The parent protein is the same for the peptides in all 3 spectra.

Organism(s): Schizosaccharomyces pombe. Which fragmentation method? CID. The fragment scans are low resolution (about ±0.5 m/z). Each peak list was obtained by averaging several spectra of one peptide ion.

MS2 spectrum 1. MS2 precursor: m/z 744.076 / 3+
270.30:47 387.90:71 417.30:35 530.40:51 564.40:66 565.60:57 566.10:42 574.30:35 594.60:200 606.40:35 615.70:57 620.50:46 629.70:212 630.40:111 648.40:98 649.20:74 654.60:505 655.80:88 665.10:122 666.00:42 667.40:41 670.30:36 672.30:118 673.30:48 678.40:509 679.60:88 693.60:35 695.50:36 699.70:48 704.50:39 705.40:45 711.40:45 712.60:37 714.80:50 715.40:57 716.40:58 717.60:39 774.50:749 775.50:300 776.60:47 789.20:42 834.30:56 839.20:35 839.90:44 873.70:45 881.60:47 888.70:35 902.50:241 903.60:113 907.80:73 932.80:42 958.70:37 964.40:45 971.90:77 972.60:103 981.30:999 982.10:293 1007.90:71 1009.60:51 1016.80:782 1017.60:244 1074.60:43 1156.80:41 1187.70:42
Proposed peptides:
- VVAPGSRVGWFTAQPLFIER: confident, 99%
Fragment matches:
b3: 270.30
y3: 417.30
y4: 564.40
b12++: 629.70
y17+++: 654.60
b13++: 665.10
b7: 667.40
y18-H2O+++: 672.30
y18+++: 678.40
y11++: 704.50
y6: 774.50
y6 iso1: 775.50
y7: 902.50
y7 iso1: 903.60
y16++: 932.80
y17++: 981.30
b10: 1009.60
y18++: 1016.80
y9: 1074.60
b11: 1156.80

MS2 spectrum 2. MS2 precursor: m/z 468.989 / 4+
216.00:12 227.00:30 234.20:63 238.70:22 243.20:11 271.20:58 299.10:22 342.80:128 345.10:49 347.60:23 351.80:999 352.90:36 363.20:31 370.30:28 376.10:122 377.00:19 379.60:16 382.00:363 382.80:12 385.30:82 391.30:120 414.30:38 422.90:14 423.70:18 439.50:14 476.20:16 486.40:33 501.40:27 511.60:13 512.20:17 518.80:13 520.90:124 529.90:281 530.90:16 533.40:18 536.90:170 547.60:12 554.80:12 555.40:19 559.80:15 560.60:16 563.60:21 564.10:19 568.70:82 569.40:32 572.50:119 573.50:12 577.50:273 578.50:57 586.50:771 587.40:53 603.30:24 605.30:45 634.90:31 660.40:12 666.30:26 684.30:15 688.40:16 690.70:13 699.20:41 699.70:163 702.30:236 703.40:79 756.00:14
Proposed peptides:
- YIHADKNESIPEIESK: confident, 99%
Fragment matches:
y2: 234.20
y4++: 238.70
y3-H2O: 345.10
y6++: 351.80
y3: 363.20
b10+++: 391.30
b3: 414.30
b8++: 486.40
b9-H2O++: 520.90
b9++: 529.90
b10-H2O++: 577.50
b10++: 586.50
y5: 605.30
b11++: 634.90
b12++: 699.70
y6: 702.30
y6 iso1: 703.40

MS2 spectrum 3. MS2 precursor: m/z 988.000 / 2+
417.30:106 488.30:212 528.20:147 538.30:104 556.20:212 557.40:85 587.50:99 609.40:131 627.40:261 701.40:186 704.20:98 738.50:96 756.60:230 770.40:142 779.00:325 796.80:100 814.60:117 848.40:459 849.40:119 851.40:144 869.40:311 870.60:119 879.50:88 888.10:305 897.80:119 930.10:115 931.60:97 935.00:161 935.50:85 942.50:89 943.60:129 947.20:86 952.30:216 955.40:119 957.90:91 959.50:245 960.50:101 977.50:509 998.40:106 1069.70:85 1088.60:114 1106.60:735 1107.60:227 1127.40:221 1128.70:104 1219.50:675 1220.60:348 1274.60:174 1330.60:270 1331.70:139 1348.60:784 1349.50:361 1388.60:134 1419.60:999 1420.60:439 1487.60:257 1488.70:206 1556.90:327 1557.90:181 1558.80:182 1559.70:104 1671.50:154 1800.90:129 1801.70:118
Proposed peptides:
- VTFAHAELEEFNVAIER: confident, 99%
Fragment matches:
y3: 417.30
y4: 488.30
a5: 528.20
b5-H2O: 538.30
b5: 556.20
y5: 587.50
b6-H2O: 609.40
b6: 627.40
y6: 701.40
b7-H2O: 738.50
y13++: 779.00
y14++: 814.60
y7: 848.40
y7 iso1: 849.40
b8-H2O: 851.40
b8: 869.40
b8 iso1: 870.60
y15++: 888.10
y8-H2O: 959.50
y8-H2O iso1: 960.50
y8: 977.50
b9: 998.40
y9: 1106.60
y9 iso1: 1107.60
b10: 1127.40
y10: 1219.50
y10 iso1: 1220.60
b11: 1274.60
y11-H2O: 1330.60
y11-H2O iso1: 1331.70
y11: 1348.60
y11 iso1: 1349.50
b12: 1388.60
y12: 1419.60
y12 iso1: 1420.60
b13: 1487.60
b13 iso1: 1488.70
y13: 1556.90
y13 iso1: 1557.90
b16: 1800.90

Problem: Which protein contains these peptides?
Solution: Aromatic amino acid aminotransferase C56E4.03 (SPAC56E4.03, O14192).

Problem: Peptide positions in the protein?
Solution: VVAPGSRVGWFTAQPLFIER (298-317), YIHADKNESIPEIESK (400-415), VTFAHAELEEFNVAIER (447-463).

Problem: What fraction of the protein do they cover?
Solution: Covered residues: 53/474 (11%).